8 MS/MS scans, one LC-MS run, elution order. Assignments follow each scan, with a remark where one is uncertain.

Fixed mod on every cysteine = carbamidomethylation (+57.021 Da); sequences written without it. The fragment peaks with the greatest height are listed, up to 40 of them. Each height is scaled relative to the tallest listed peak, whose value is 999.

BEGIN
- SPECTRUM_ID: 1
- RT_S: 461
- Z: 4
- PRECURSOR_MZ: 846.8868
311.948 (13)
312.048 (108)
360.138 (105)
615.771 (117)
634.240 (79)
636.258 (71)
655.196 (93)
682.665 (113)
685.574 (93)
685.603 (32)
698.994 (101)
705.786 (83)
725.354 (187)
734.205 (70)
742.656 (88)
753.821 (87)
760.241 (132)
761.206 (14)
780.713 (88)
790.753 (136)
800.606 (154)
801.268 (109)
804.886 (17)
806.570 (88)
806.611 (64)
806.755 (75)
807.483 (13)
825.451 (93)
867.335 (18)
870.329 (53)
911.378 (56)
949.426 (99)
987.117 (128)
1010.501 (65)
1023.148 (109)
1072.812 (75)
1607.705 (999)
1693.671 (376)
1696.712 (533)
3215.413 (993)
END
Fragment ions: no assignments
Proposed peptide: no reliable match

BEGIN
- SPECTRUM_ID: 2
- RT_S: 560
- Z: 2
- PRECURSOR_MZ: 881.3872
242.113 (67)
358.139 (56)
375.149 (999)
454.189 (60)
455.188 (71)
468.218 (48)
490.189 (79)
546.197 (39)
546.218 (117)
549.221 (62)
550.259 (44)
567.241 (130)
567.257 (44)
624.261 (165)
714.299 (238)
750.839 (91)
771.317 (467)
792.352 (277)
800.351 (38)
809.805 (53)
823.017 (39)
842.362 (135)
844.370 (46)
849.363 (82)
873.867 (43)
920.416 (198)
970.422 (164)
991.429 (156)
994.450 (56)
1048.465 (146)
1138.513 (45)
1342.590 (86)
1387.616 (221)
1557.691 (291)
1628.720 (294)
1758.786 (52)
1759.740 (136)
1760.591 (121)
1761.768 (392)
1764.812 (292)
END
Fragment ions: no assignments
Proposed peptide: none found

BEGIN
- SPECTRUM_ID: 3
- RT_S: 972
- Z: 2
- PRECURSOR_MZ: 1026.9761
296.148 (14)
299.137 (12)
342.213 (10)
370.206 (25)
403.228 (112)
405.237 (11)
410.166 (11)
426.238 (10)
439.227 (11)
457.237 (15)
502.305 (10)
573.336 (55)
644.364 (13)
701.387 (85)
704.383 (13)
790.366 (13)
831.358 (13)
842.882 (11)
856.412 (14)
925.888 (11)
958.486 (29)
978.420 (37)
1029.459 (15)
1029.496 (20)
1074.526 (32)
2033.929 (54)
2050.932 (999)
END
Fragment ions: no assignments
Proposed peptide: none found

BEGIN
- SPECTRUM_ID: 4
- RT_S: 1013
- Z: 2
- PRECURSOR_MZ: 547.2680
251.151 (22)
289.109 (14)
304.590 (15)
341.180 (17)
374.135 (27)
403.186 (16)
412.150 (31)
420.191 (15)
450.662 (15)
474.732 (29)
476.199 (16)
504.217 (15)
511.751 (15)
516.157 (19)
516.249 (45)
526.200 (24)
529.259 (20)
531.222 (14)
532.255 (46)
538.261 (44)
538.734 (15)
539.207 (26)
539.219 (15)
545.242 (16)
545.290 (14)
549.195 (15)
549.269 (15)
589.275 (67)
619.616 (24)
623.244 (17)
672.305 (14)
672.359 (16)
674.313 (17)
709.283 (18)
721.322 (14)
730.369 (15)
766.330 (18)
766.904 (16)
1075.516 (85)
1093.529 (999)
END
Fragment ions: no assignments
Proposed peptide: unidentified

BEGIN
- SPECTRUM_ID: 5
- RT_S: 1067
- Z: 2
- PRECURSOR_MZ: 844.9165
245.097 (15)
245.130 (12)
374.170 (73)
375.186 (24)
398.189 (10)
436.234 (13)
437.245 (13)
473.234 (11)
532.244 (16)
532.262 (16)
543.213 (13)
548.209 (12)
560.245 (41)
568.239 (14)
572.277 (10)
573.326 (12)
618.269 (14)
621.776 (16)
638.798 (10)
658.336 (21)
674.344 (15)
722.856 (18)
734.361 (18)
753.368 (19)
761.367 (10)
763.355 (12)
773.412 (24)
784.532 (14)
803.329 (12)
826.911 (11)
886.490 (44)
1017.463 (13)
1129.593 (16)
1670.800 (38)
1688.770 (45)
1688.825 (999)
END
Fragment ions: no assignments
Proposed peptide: not identified

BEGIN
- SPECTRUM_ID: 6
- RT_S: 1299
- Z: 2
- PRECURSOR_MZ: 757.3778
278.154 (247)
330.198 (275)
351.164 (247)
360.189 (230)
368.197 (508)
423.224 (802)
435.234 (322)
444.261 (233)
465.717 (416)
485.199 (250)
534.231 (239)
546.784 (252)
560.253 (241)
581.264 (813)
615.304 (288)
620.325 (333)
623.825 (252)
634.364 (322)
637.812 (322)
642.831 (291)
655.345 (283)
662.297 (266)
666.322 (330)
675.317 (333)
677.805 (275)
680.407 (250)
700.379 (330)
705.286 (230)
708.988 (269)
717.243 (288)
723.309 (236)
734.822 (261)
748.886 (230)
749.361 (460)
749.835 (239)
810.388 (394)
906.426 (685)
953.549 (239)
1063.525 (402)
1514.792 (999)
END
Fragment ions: no assignments
Proposed peptide: unidentified

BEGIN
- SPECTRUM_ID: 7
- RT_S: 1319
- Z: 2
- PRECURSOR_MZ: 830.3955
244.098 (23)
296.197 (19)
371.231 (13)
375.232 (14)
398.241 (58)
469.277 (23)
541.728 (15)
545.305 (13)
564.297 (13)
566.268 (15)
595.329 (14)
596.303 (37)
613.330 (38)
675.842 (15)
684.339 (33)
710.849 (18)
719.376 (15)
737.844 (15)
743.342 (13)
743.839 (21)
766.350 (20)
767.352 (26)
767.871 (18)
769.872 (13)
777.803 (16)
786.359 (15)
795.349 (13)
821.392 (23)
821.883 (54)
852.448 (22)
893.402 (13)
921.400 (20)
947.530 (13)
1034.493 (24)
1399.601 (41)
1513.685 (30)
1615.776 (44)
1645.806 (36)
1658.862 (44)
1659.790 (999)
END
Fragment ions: no assignments
Proposed peptide: none found

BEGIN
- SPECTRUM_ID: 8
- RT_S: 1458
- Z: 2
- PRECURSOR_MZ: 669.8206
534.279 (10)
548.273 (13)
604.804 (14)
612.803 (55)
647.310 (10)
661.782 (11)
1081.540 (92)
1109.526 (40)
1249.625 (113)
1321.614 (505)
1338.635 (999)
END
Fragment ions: no assignments
Proposed peptide: no peptide assigned

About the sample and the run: Sample source (organism): Akkermansia muciniphila ATCC BAA-835. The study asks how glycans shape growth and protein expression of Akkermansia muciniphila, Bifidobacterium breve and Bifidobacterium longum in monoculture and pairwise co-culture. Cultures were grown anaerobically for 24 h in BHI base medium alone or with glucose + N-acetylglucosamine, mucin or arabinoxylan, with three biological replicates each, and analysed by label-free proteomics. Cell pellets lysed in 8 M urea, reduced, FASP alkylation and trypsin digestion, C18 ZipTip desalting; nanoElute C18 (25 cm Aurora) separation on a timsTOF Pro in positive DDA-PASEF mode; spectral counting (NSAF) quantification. The sample: strain: ATCC BAA-835; treatment: monoculture; medium: BHI base medium; material: cell pellet; time: 24 h. The peptides come from proteins digested with trypsin. MS/MS acquired on timsTOF Pro.